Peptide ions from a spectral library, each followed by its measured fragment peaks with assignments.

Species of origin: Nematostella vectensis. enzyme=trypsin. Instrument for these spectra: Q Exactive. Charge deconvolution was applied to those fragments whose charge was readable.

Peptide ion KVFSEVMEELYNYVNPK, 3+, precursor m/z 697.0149
147.113   167 y1
157.134   355
165.102   48
185.128   484
185.164   37
215.139   43
217.098   56
226.119   84
226.155   130 y2-H2O
233.093   62 int ME-CO
233.165   192
241.083   66 int EE-H2O
244.130   85
244.165   660 y2
253.485   68
259.091   85 int EE
261.089   140 int ME
261.158   209
278.114   271 int YN
298.213   82
313.185   40
341.182   171 y3-NH3
358.208   659 y3
360.158   51 int EVM
375.239   43 b3
377.181   159 int NYV
390.134   84 int MEE
408.223   212
441.177   47 int YNY
457.276   247 y4
463.219   47 int VFSE
478.231   105
512.253   39
537.269   58
540.254   45 b9++
591.315   127 b5
620.340   422 y5
650.351   207
690.384   486 b6
721.369   66
734.381   951 y6
737.302   42
765.373   274
813.396   43
816.874   38 b13++
821.418   598 b7
879.452   45
880.431   61
886.944   60
897.448   911 y7
935.482   318
950.461   361 b8
988.017   78
994.494   45
1010.529   142 y8
1036.527   234
1079.507   999 b9
1147.559   138
1165.589   70
1192.588   435 b10
1312.653   172
1789.883   749
1902.954   140
1915.111   47
Conf.: confident, 99%

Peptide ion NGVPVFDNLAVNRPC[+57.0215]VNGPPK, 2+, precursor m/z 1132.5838
169.134   12 int VP-CO
172.072   44 b2
197.128   12 int VP
254.113   12 b3-NH3
271.140   65 b3
341.218   45 y3
398.240   33 y4
459.223   35 int PVFD
512.282   18 y5
679.301   12
686.348   14 int PVFDNL
868.435   28 y8
905.460   22
1024.533   13 y9
1126.602   11
1138.580   38 y10
1237.644   18 y11
1308.681   46 y12
1396.729   21 b13
1421.758   16 y13
1535.809   80 y14
1653.814   13 b15
1681.750   12
1698.767   145
1797.902   45 y16
1798.938   10
1866.931   11 b17
1977.001   75 y18-NH3
1994.023   425 y18
1994.040   37
2150.113   14 y20
2229.111   19
2247.132   166
2264.156   999 prec
Conf.: confident, 99%

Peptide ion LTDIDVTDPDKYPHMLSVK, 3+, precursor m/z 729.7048
152.106   95
173.129   96 int VT-CO
175.119   118
187.108   92 int SV
187.144   333 a2
192.051   54
197.129   95 b2-H2O
201.124   213 int VT
215.139   161 b2
217.082   63 int TD
229.118   115 int DI
233.165   146
249.123   84
255.145   82
258.144   53
261.161   96
272.172   319
312.155   216 b3-H2O
330.165   269 b3
333.213   127 y3
341.183   96 int PDK
342.130   138
344.146   182 int DID
362.208   112
386.214   317
407.239   58
415.256   69
445.192   85 int TDID
446.298   80 y4
499.299   407
504.246   67 int PDKY
544.262   69
551.808   67 y9++
570.239   52
577.335   77 y5
628.341   455
695.371   80
788.376   120
793.435   141 y7-H2O
795.430   140
803.414   74
811.448   334 y7
812.424   311
845.395   159
853.455   99
855.408   67 b8-H2O
864.426   63 y15-NH3++
908.484   97
921.487   54
960.426   108
974.507   143 y8
1053.569   767
1075.446   106
1186.611   59
1191.645   346
1314.686   999 y11
1429.719   124 y12
1530.758   353 y13
1606.811   78
1629.824   303 y14
1744.853   778 y15
1857.930   360 y16
1972.968   807 y17
2074.012   572 y18
Conf.: confident, 99%

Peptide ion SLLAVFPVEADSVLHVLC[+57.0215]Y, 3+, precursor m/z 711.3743
159.092   77
165.055   273
169.134   216
173.056   81
173.129   999 a2
182.081   375 y1
185.128   332
197.128   251
199.179   82
201.123   915 b2
228.135   89
229.155   76
230.078   514
239.176   63
245.129   94
253.002   79
253.025   83
274.124   89
284.199   145 int LAV
296.105   77
314.208   571 b3
315.166   77
324.101   211 y2-H2O
326.169   82 int PVE
328.133   498
342.111   632 y2
343.160   73
350.218   267 int VLH
357.209   77
367.233   192 b4-H2O
371.230   67
375.199   66
385.244   592 b4
413.221   153
441.217   373
455.199   68 y3
456.319   66 a5
466.299   96 b5-H2O
476.246   270
484.317   73 b5
512.236   110 int PVEAD
524.279   92
548.281   68
548.777   92
588.292   73
589.330   110
623.324   77
631.382   135 b6
691.321   112 y5
703.311   72
752.391   332
790.347   244
851.419   82
867.424   558
903.440   114
948.473   74
980.506   221
981.505   290
991.511   84
1047.544   228
1160.630   206
1194.592   78
1252.567   80
1305.608   123 y11
Conf.: confident, 99%